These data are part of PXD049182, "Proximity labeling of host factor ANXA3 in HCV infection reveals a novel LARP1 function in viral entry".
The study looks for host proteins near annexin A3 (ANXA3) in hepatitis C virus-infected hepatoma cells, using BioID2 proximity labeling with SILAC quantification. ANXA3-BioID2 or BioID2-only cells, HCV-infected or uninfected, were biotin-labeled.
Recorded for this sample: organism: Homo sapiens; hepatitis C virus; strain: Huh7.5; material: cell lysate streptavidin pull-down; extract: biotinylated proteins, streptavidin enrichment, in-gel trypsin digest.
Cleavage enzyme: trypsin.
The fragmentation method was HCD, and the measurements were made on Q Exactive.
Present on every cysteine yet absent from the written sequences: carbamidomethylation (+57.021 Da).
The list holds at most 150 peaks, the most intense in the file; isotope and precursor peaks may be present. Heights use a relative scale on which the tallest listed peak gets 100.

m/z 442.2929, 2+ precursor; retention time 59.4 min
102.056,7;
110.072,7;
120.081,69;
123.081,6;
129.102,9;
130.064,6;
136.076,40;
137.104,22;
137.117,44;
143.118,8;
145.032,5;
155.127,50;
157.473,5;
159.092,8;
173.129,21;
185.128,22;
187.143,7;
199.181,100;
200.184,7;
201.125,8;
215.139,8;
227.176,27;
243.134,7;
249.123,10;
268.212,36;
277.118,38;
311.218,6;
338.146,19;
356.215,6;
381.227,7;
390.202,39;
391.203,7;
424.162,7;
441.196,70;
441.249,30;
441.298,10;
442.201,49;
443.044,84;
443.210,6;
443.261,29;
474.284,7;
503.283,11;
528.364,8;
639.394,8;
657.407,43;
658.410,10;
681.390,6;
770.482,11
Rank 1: LIEFLLK(+8)
Certainty: 99%
Mods: a heavy SILAC label on K7
Chemical formula: C38[13C]6H74N6[15N]2O10
Error: +4.8 ppm
Explained intensity: 52%
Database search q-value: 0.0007
Protein match: Serine/threonine-protein phosphatase 6 regulatory subunit 3 (PPP6R3, Q5H9R7)
Observed mass: 882.571 Da
Order not shown by the fragments: none
Annotation:
102.056 → imm. E
120.081 → imm. F
137.117 → y1-H2O
155.127 → y1
199.181 → a2
200.184 → a2 M+1
215.139 → IE-CO internal
227.176 → b2
243.134 → IE internal
249.123 → EF-CO internal
268.212 → y2
277.118 → EF internal
356.215 → b3
390.202 → IEF internal
391.203 → IEF internal M+1
503.283 → b4
528.364 → y4
639.394 → y5-H2O
657.407 → y5
658.410 → y5 M+1
770.482 → y6